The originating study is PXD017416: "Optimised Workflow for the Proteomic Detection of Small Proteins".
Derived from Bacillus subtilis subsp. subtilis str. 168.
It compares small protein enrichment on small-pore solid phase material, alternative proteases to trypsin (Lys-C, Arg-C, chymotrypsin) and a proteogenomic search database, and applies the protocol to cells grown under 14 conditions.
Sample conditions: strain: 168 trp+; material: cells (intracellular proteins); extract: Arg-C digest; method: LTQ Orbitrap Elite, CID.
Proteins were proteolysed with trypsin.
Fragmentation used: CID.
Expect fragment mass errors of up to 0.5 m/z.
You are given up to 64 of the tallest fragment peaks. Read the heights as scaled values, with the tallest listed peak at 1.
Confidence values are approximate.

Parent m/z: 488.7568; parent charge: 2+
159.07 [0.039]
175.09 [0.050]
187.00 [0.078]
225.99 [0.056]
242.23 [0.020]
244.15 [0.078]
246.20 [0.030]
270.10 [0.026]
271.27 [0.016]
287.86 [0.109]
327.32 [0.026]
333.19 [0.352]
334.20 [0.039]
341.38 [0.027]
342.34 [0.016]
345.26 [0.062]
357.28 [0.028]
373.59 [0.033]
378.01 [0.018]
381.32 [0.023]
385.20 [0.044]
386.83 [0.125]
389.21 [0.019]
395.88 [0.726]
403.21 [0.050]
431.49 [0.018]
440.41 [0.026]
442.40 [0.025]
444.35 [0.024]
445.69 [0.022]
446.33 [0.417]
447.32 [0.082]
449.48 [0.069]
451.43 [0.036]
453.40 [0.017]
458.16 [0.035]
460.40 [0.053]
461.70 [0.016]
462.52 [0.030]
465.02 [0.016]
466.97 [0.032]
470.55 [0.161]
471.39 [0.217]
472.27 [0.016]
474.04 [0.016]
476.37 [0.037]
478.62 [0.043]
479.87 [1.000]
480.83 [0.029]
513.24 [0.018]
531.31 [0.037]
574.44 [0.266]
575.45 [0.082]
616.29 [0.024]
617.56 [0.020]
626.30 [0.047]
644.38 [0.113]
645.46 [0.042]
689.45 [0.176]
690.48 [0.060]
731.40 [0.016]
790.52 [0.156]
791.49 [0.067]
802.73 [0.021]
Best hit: GETDKISAR (confidence 99%)
Modifications: none
Chemical formula: C39H69N13O16
Precursor mass error: +0.5 ppm
Share of listed intensity explained: 74%
Species: Bacillus subtilis
Residues the ladder does not order: G1-E2
Fragment matches: [(159.07, "a2"), (175.09, "y1"), (246.20, "y2"), (270.10, "b3-H2O"), (287.86, "y5++"), (333.19, "y3"), (345.26, "y6++"), (385.20, "b4-H2O"), (386.83, "y7-H2O++"), (395.88, "y7++"), (403.21, "b4"), (446.33, "y4"), (447.32, "y4 isotope"), (479.87, "precursor-H2O++"), (513.24, "b5-H2O"), (531.31, "b5"), (574.44, "y5"), (575.45, "y5 isotope"), (626.30, "b6-H2O"), (644.38, "b6"), (645.46, "b6 isotope"), (689.45, "y6"), (690.48, "y6 isotope"), (731.40, "b7"), (790.52, "y7"), (791.49, "y7 isotope")]